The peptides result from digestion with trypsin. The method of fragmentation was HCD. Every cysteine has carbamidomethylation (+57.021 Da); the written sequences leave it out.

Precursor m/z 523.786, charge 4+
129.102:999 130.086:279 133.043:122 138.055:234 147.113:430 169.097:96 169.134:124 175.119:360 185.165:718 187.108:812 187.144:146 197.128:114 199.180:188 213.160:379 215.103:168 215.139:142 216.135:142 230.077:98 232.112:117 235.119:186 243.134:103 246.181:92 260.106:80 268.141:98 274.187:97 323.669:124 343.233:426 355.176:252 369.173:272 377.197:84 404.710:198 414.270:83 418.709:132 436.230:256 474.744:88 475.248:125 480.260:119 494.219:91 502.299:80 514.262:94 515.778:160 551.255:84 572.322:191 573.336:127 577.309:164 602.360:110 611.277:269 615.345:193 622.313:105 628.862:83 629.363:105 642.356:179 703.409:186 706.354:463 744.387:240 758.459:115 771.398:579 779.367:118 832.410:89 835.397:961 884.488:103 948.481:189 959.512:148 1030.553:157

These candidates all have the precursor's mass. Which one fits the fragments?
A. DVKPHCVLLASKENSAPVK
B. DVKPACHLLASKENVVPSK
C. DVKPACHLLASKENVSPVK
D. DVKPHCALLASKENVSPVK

Best fit: A

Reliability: 99%
Peak labels:
| m/z | ion |
|---|---|
| 147.113 | y1 |
| 246.181 | y2 |
| 343.233 | y3 |
| 414.270 | y4 |
| 615.345 | y6 |
| 744.387 | y7 |
| 959.512 | y9 |
| 480.260 | y9^2 |
| 1030.553 | y10 |
| 515.778 | y10^2 |
| 572.322 | y11^2 |
| 628.862 | y12^2 |
| 215.103 | b2 |
| 577.309 | b5 |
| 369.173 | b6^2 |
| 418.709 | b7^2 |
| 475.248 | b8^2 |
| 129.102 | y1-18 |
| 130.086 | y1-17 |
| 187.108 | a2 |
| 494.219 | int. PHCV |
| 133.043 | imm(C(cam)) |
| 629.363 | y12^2 M+1 |